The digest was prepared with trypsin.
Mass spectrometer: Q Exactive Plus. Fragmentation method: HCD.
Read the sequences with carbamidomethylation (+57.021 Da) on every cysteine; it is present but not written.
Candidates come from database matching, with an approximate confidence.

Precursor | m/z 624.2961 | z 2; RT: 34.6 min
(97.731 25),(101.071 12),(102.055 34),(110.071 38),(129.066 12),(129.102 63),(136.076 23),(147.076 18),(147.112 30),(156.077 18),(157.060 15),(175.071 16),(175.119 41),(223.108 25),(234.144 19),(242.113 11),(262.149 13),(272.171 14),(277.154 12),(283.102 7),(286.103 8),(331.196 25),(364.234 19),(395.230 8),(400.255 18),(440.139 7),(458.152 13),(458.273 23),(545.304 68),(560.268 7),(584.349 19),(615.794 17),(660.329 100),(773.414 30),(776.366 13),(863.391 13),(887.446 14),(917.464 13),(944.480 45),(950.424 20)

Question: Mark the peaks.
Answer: 660.329 = y6 | 545.304 = y5 | 944.480 = y9 | 175.119 = y1 | 102.055 = Imm-E | 773.414 = y7 | 458.273 = y4 | 147.076 = a2 | 175.071 = b2 | 157.060 = b2-H2O | 458.152 = b5-NH3 | 262.149 = y2 | 286.103 = b3-H2O

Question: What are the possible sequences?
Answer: SSEGNIDSPVSR 99%